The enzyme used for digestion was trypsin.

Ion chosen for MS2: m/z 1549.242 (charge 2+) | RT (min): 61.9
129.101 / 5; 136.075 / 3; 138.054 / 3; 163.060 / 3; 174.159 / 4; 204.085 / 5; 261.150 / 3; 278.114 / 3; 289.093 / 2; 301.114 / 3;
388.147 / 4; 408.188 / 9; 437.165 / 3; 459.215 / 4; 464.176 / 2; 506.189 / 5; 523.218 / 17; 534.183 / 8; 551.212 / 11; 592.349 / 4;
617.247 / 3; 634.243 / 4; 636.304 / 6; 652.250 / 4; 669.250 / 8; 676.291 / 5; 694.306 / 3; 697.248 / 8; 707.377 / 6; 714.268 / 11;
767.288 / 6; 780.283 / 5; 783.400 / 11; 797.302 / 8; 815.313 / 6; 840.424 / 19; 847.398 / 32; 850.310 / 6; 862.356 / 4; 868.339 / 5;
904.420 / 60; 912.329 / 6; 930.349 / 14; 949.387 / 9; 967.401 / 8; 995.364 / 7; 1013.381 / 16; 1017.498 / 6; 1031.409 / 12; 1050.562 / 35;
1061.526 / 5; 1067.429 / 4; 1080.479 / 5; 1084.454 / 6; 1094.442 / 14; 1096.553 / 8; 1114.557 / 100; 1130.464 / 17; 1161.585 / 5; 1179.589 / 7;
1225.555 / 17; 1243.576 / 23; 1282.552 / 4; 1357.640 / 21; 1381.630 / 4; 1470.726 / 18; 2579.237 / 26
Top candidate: YSGENYTDTVIGVEVLNEPLGPNIDM(+15.99)NK (confidence 0.99)
Modified residues: oxidation on M26
Elemental formula: C134H209N33O49S
Calculated mass: 3096.4598 Da
Explained intensity: 75%
Cleavages seen: 17 of 27
Measured neutral mass: 3096.469 Da
Residues the ladder does not order: Y1-E4, I11-V15, P22-N23, M26-K28
Peaks accounted for:
| m/z | ion |
|---|---|
| 129.101 | y1-H2O |
| 136.075 | immonium Y |
| 278.114 | internal-NY |
| 301.114 | internal-GEN |
| 388.147 | internal-SGEN |
| 408.188 | y3 |
| 437.165 | b4 |
| 464.176 | internal-GENY |
| 506.189 | y4-NH3 |
| 523.218 | y4 |
| 534.183 | b5-NH3 |
| 551.212 | b5 |
| 592.349 | internal-PLGPNI |
| 636.304 | y5 |
| 697.248 | b6-NH3 |
| 714.268 | b6 |
| 783.400 | y7-CH4SO |
| 797.302 | b7-H2O |
| 815.313 | b7 |
| 840.424 | y8-CH4SO |
| 847.398 | y7 |
| 904.420 | y8 |
| 912.329 | b8-H2O |
| 930.349 | b8 |
| 1013.381 | b9-H2O |
| 1017.498 | y9 |
| 1031.409 | b9 |
| 1050.562 | y10-CH4SO |
| 1096.553 | y10-H2O |
| 1114.557 | y10 |
| 1130.464 | b10 |
| 1225.555 | b11-H2O |
| 1243.576 | y11 |
| 1282.552 | b12-H2O |
| 1357.640 | y12 |
| 1381.630 | b13-H2O |
| 1470.726 | y13 |